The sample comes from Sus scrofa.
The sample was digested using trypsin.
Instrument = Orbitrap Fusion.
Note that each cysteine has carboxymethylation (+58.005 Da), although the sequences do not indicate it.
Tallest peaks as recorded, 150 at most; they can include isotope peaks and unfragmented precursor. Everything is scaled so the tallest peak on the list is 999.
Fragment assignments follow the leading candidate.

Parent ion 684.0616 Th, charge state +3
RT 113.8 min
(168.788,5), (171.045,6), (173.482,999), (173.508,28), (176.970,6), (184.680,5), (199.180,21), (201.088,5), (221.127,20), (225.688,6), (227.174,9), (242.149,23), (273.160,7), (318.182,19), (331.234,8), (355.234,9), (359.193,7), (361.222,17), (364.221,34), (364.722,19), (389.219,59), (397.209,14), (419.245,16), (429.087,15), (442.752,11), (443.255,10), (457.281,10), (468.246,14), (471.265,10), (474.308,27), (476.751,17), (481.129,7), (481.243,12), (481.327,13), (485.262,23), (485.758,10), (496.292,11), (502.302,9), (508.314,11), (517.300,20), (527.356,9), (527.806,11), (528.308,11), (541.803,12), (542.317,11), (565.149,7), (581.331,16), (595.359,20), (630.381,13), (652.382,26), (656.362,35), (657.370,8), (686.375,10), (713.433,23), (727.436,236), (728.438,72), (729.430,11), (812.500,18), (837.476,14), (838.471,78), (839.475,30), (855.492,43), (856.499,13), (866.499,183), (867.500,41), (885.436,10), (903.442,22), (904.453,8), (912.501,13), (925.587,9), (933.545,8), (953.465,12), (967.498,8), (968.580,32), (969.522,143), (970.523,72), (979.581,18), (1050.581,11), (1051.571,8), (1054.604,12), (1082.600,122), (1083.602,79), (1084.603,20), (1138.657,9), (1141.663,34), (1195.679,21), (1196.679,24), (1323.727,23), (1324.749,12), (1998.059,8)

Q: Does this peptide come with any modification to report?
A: No modification to report.

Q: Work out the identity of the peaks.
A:
| m/z | ion |
|---|---|
| 331.234 | y3 +ALK |
| 517.300 | y5 +AD |
| 630.381 | y6 +I |
| 727.436 | y7 +P |
| 364.221 | y7(2+) |
| 855.492 | y8 +Q |
| 968.580 | y9 +L |
| 496.292 | b5 |
| 595.359 | b6 +V |
| 652.382 | b7 +G |
| 912.501 | b9 +PY |
| 969.522 | b10 +G |
| 485.262 | b10(2+) |
| 1082.600 | b11 +L |
| 541.803 | b11(2+) |
| 1195.679 | b12 +L |
| 1323.727 | b13 +Q |
| 837.476 | y8-H2O |
| 838.471 | y8-NH3 |
| 419.245 | y8-H2O(2+) |
| 318.182 | b7-NH3(2+) |
| 476.751 | b10-NH3(2+) |
| 1054.604 | a11 |
| 355.234 | int(LLQ) |
| 397.209 | int(PIAD) |
| 468.246 | int(PIADA) |
| 581.331 | int(PIADAL) |
| 364.722 | y7(2+) iso1 |
| 728.438 | y7 iso1 |
| 839.475 | y8-NH3 iso1 |
| 856.499 | y8 iso1 |
| 970.523 | b10 iso1 |
| 1083.602 | b11 iso1 |
| 1084.603 | b11 iso2 |
| 1196.679 | b12 iso1 |

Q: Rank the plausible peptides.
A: {"KGPNVVGPYGLLQPIADALK": "99%"}

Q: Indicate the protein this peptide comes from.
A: NADH-ubiquinone oxidoreductase chain 1 (MT-ND1, O79874), residues 35 to 54 (shared; other genes: 2).